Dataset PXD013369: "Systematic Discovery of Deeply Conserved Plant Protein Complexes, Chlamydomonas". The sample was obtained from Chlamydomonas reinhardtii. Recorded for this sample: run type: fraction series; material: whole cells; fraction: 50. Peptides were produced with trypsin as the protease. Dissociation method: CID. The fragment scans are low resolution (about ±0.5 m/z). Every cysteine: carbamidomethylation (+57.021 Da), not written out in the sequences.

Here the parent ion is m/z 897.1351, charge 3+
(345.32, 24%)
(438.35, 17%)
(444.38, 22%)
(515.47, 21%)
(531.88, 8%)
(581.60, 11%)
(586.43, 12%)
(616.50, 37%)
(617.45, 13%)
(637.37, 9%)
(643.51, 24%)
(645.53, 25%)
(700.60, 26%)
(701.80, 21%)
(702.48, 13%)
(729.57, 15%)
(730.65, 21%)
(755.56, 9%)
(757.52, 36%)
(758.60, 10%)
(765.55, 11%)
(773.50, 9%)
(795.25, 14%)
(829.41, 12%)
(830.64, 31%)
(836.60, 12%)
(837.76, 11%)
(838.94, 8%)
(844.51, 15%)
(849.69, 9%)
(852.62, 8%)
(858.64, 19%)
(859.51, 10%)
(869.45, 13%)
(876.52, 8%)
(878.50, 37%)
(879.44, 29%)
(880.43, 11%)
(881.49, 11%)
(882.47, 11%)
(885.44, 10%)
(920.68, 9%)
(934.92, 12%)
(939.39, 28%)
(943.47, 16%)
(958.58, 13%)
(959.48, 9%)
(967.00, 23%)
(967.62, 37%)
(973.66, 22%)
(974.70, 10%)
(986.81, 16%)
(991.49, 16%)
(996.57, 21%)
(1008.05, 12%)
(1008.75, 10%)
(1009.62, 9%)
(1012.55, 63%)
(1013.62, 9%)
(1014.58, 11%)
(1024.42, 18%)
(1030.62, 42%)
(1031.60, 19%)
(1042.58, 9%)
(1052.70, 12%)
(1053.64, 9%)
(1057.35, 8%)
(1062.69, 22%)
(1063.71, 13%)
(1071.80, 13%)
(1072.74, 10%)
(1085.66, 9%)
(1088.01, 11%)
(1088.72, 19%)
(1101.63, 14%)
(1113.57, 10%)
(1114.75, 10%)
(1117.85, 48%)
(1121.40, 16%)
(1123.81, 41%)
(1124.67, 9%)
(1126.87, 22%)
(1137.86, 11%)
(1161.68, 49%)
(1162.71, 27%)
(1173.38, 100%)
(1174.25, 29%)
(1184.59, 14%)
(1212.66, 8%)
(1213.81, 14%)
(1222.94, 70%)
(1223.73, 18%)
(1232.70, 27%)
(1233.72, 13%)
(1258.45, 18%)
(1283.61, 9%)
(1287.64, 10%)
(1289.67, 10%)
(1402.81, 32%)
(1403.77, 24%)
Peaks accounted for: 345.32 y3, 444.38 y4, 515.47 y5, 586.43 y6, 643.51 y7, 757.52 y9, 858.64 y10, 973.66 y11, 1030.62 y12, 1101.63 y13, 1287.64 y15, 729.57 y17++, 1126.87 y26++, 438.35 b4, 1062.69 b11, 1161.68 b12, 1232.70 b13, 1289.67 b14, 1402.81 b15, 730.65 b16++, 795.25 b17++, 830.64 b18++, 967.00 b21++, 1052.70 b24++, 1123.81 b26++, 1173.38 b27++, 1222.94 b28++, 1258.45 b29++, 1012.55 y12-H2O, 1212.66 y14-H2O, 758.60 y9 iso1, 859.51 y10 iso1, 974.70 y11 iso1, 1031.60 y12 iso1, 1063.71 b11 iso1, 1162.71 b12 iso1, 1233.72 b13 iso1, 1403.77 b15 iso1
Likeliest peptide: NPLLPQDAAAAVAGLGEAGDTGGGAAVVAR
Reliability: confident, 99%
Molecular formula: C114H189N35O40
Calculated monoisotopic mass: 2688.3831 Da
Precursor error: +0.1 ppm
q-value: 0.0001
Protein match: FAD-binding PCMH-type domain-containing protein (CHLRE_08g370550v5, A0A2K3DH85)
Residues: 325-354
Organism: Chlamydomonas reinhardtii
Stretches of unproven order: N1-L4, P5-A11